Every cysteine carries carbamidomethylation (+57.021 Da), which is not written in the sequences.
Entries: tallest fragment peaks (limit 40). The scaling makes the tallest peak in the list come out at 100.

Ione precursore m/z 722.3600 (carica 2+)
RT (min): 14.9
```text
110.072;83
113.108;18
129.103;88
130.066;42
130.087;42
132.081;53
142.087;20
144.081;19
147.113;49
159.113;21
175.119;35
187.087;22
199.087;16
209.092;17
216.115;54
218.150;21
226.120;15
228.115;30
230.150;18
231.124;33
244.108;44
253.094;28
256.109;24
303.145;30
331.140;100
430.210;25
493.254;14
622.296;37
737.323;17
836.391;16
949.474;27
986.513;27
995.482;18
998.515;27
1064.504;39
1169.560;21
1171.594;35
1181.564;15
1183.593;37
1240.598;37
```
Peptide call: NKHDLVDEGFNR
Conf.: 85%
Not ruled out: -
Elemental formula: C61H94N20O21
Calculated monoisotopic mass: 1442.6902 Da
Precursor error: +10.5 ppm
Backbone bonds with an ion: 7 of 11
Protein match: 27S pre-rRNA (guanosine(2922)-2'-O)-methyltransferase (SPB1, P25582)
Species: Saccharomyces cerevisiae
Measured neutral mass: 1442.705 Da
Residues whose order the peaks leave open: N1-H3, G9-N11
Peak labels: 175.119 (y1) | 493.254 (y4) | 622.296 (y5) | 737.323 (y6) | 836.391 (y7) | 949.474 (y8) | 1064.504 (y9) | 226.120 (b2-NH3) | 110.072 (imm(H))

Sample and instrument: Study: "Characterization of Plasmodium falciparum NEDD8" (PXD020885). Derived from Saccharomyces cerevisiae. Sample conditions: strain: BY4741; material: anti-HA immunoprecipitate of cell lysate; genotype: rub1 deletion expressing HA-tagged P. falciparum NEDD8; treatment: anti-HA immunoprecipitation; medium: YPD; extract: in-gel tryptic digest. Proteolytic enzyme: trypsin. Fragmentation was carried out by HCD, with Q Exactive HF as the instrument.